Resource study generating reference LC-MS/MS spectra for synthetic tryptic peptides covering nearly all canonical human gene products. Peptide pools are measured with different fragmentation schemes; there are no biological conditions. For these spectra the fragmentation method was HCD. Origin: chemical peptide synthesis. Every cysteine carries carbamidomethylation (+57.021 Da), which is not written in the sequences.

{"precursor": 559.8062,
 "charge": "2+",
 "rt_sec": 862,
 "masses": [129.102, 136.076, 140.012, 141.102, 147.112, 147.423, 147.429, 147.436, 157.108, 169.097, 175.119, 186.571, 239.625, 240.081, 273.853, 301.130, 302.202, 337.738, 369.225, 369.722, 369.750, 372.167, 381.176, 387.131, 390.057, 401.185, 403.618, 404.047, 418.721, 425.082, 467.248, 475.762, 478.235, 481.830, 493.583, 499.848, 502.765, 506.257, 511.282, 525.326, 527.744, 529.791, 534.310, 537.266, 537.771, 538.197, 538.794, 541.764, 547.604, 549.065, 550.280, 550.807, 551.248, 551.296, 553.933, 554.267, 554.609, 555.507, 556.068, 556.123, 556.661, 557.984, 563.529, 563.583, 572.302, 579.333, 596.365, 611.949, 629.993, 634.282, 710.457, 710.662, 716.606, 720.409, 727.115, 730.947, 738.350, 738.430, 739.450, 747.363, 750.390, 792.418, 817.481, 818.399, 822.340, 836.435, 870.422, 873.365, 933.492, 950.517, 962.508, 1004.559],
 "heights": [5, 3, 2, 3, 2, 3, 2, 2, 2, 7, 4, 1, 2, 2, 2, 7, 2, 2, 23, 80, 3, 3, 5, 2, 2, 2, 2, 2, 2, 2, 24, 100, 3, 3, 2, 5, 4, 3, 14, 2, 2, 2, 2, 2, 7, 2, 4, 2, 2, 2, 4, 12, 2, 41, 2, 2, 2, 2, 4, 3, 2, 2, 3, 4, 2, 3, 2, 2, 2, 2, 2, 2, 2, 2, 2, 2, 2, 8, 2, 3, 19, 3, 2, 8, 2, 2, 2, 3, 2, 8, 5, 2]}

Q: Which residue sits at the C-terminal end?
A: Arginine, R.

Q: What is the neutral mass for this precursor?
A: 1117.598 Da = 2 × (m/z − 1.00728).

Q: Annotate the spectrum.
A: [(175.119, "y1"), (369.225, "y3"), (525.326, "y4"), (596.365, "y5"), (738.430, "y7"), (369.722, "y7^2+"), (950.517, "y9"), (475.762, "y9^2+"), (511.282, "y10^2+"), (169.097, "b2"), (381.176, "b4"), (750.390, "b8"), (157.108, "y1-H2O"), (579.333, "y5-NH3"), (836.435, "y8-NH3"), (418.721, "y8-NH3^2+"), (933.492, "y9-NH3"), (467.248, "y9-NH3^2+"), (502.765, "y10-NH3^2+"), (141.102, "a2"), (550.807, "parent-H2O^2+"), (551.296, "parent-NH3^2+")]

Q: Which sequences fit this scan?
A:
* PAPDAAARPPR, probability 0.99

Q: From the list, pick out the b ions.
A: b2, b4 and b8.